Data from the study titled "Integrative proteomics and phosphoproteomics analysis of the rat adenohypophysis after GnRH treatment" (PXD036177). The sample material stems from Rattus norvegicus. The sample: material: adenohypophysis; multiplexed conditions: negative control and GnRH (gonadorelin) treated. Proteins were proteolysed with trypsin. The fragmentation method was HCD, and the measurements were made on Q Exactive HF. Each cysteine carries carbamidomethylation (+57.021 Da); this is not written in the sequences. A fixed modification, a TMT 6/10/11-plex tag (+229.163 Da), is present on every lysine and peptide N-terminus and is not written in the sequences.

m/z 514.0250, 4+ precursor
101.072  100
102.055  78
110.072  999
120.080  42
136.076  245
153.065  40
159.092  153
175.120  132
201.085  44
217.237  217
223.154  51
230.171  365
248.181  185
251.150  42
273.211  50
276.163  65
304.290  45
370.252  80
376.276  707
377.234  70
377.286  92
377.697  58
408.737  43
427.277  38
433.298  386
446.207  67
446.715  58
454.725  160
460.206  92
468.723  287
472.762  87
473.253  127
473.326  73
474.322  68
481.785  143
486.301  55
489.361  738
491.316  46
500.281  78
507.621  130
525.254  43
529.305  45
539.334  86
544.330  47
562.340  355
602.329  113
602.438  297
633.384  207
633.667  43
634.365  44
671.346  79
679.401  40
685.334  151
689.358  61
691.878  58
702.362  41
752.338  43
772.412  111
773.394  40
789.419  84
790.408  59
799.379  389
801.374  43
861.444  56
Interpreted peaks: 101.072 -> immonium Q, 102.055 -> immonium E, 230.171 -> whole tag, 376.276 -> y1, 433.298 -> y2, 472.762 -> y7-NH3 2+, 544.330 -> y3-H2O, 562.340 -> y3, 602.329 -> b4, 633.384 -> y4, 671.346 -> b5-H2O, 689.358 -> b5, 772.412 -> b6-H2O, 790.408 -> b6, 861.444 -> b7
What it could be:
#1 VEGSSTASSGSQLAEGK - 99%
PTMs: only the fixed ones | Theoretical neutral mass: 2052.0741 Da | Bond coverage: 8 of 16